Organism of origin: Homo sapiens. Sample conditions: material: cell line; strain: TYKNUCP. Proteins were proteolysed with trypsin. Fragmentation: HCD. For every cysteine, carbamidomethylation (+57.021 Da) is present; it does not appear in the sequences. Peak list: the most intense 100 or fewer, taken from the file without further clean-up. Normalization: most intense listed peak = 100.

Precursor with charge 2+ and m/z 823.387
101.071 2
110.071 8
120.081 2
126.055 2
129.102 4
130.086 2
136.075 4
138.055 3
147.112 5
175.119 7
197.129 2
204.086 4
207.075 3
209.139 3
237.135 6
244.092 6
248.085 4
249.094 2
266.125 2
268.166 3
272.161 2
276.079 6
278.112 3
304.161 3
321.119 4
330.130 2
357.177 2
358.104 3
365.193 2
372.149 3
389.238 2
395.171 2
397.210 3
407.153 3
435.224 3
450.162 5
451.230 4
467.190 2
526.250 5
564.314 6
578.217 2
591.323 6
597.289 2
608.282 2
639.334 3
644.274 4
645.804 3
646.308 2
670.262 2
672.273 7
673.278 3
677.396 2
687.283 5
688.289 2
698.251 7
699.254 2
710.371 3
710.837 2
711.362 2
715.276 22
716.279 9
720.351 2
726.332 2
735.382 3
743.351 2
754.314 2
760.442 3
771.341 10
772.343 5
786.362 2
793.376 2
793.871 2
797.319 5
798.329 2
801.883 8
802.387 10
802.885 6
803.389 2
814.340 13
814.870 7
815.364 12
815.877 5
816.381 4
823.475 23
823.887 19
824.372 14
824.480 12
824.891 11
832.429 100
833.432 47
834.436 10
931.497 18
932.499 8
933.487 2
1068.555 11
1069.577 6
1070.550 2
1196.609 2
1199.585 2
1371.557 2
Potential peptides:
  (carb)-YNEQHVPGSPFTAR | secure
PTMs: carbamylation on the N-terminus | Calculated monoisotopic mass: 1644.7645 Da | Intensity explained: 55% | From protein: Filamin-A (FLNA, P21333) | Position in protein: 1938-1951 | Species: Homo sapiens | Order not shown by the fragments: G8-S9, P10-A13
Annotated peaks:
mz,ion
175.119,y(1)
591.323,y(5)
735.382,y(7)
832.429,y(8)
931.497,y(9)
1068.555,y(10)
1196.609,y(11)
720.351,y(13)++
207.075,b(1)
321.119,b(2)
450.162,b(3)
578.217,b(4)
715.276,b(5)
814.340,b(6)
698.251,b(5)-NH3
797.319,b(6)-NH3
687.283,a(5)
814.870,prec-NH3++
197.129,VP internal
209.139,HV-CO internal
237.135,HV internal
244.092,NE internal
266.125,QH internal
365.193,QHV internal
372.149,NEQ internal
101.071,Imm-Q
110.071,Imm-H
120.081,Imm-F
136.075,Imm-Y
688.289,a(5) iso1
699.254,b(5)-NH3 iso1
716.279,b(5) iso1
798.329,b(6)-NH3 iso1
833.432,y(8) iso1
834.436,y(8) iso2
932.499,y(9) iso1